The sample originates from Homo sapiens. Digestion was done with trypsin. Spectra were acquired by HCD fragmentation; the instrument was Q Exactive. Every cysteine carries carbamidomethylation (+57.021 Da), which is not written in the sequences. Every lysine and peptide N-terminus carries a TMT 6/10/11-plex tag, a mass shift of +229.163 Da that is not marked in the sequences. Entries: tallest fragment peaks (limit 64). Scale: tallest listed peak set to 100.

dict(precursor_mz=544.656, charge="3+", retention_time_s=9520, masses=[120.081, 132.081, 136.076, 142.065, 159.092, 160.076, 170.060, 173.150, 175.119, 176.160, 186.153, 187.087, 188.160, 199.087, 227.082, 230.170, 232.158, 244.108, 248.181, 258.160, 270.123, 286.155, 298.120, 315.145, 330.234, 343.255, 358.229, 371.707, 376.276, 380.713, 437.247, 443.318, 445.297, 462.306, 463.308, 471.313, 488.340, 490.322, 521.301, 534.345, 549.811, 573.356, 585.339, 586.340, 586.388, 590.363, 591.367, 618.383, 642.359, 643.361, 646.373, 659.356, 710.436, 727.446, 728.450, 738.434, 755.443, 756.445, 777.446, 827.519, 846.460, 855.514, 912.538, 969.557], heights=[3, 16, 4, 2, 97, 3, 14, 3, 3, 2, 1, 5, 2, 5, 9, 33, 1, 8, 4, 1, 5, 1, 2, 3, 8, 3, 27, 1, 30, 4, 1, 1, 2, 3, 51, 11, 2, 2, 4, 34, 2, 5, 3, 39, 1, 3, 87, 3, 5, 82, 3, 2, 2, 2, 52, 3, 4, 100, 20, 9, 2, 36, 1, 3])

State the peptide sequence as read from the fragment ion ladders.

For the precursor at m/z 544.656 in charge state 3+, the neutral mass is 1630.946 Da.

y ladder, read from the C-terminal end, beginning with water plus a proton (19.018):
y1 376.276: +357.258 = K(+229.16)
y2 463.308: +87.032 = S
y3 534.345: +71.037 = A
y4 591.367: +57.022 = G
y5 777.446: +186.079 = W
MH+ - last y ion: 854.51 = a gap that this step does not resolve

b ladder, starting at 1.007 for a proton, read from the N-terminus:
b1 358.229: +357.222 = Q with the terminal +229.16
b2 471.313: +113.084 = L/I
b3 586.340: +115.027 = D
b4 643.361: +57.021 = G
b5 756.445: +113.084 = L/I
b6 855.514: +99.069 = V

The match is the peptide QLDGLVWGASK. Its calculated mass is 1630.945 Da. The masses do not tell L from I, so that choice is not read from the ladders.

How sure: 0.99
Fragment matches:
b5: 756.45
Imm-W: 159.09
y4: 591.37
b4: 643.36
a5: 728.45
y2: 463.31
b3: 586.34
b6: 855.51
y3: 534.35
tag ion: 230.17
y1: 376.28
b1: 358.23
y5: 777.45
b2: 471.31
a6: 827.52
WG internal: 244.11
a1: 330.23
y4-H2O: 573.36
y5-NH3++: 380.71
b5-H2O: 738.43
WGA internal: 315.15
y2-H2O: 445.30
VW internal: 286.16
y2++: 232.16
a2: 443.32
VW-CO internal: 258.16